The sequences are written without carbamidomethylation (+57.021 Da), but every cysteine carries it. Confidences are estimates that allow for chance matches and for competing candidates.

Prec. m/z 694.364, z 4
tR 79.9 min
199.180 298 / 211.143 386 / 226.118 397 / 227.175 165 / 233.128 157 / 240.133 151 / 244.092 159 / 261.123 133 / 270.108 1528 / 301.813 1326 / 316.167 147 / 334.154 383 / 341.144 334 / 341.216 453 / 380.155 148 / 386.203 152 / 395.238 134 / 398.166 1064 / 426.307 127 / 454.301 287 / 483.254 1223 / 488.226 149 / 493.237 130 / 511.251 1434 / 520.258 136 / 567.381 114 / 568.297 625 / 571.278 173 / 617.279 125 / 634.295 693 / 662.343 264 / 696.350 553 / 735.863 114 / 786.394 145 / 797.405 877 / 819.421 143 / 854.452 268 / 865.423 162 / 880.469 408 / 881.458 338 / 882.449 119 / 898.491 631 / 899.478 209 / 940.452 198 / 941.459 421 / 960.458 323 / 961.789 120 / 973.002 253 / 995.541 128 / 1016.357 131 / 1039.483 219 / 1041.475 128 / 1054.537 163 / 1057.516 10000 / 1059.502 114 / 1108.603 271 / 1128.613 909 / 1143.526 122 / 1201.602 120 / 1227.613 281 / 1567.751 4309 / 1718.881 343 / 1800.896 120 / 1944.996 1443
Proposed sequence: LLNLLDDTPIVPGDAGIPYTQGHQAR
How sure: 0.99
Matched intensity: 69%
Backbone bonds with an ion: 15 of 25
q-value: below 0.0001
Source protein: Sphingolipid long chain base-responsive protein LSP1 (SMACR_05820, A0A8S8ZLU1)
Species: Sordaria macrospora
Order not fixed by the main ion series: D6-T8, G13-A15, G16-I17, G22-R26
Annotated peaks: 568.297 y5, 696.350 y6, 797.405 y7, 960.458 y8, 1057.516 y9, 1227.613 y11, 735.863 y14²⁺, 1567.751 y15, 227.175 b2, 341.216 b3, 454.301 b4, 567.381 b5, 898.491 b8, 995.541 b9, 1108.603 b10, 520.258 y9-H2O²⁺, 880.469 b8-H2O, 881.458 b8-NH3, 199.180 a2, 426.307 a4, 211.143 int(PI), 233.128 int(PY-CO), 244.092 int(GDA), 261.123 int(PY), 270.108 int(PGD), 341.144 int(PGDA), 398.166 int(PGDAG), 511.251 int(PGDAGI)

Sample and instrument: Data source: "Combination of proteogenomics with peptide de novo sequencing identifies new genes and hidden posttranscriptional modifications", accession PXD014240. The sample is from Sordaria macrospora. Conditions of this sample: strain: R19027 (wild type); genotype: wild type; genome: PRJNA391581; material: mycelium; time: 7 days; medium: BMM liquid medium; method: trypsin digestion, pH 8. Protein cleavage by trypsin.